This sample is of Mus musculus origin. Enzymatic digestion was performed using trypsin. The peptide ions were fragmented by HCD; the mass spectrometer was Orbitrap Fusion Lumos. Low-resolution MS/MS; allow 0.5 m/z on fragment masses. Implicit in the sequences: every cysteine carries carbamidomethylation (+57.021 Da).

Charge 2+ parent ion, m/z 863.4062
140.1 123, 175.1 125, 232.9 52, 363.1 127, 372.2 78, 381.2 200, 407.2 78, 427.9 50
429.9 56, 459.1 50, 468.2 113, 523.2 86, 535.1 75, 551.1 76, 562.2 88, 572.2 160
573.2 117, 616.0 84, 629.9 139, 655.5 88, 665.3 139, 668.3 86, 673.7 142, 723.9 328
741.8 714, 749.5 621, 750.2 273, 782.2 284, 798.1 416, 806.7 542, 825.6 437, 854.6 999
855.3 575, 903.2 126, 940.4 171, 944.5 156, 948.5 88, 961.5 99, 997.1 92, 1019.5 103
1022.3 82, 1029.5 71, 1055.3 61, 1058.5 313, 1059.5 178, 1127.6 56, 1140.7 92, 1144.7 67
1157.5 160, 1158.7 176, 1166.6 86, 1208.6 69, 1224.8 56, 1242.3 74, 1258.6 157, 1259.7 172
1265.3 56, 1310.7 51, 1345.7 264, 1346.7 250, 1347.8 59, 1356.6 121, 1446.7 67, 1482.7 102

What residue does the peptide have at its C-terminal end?
Arginine, written R.

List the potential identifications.
NEHSTVNGHYQNGIR
Match confidence: confident, 99%
Runners-up: nothing close

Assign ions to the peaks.
175.1: y1+ | 363.1: b3-H2O+ | 381.2: b3+ | 468.2: b4+ | 551.1: b5-H2O+ | 629.9: y11++ | 668.3: b6+ | 741.8: y13++ | 750.2: y6+ | 782.2: b7+ | 806.7: y14++ | 854.6: parent-H2O++ | 855.3: parent-NH3++ | 944.5: y8+ | 948.5: a9+ | 1058.5: y9+ | 1059.5: y9+ 13C | 1157.5: y10+ | 1258.6: y11+ | 1345.7: y12+ | 1346.7: y12+ 13C | 1482.7: y13+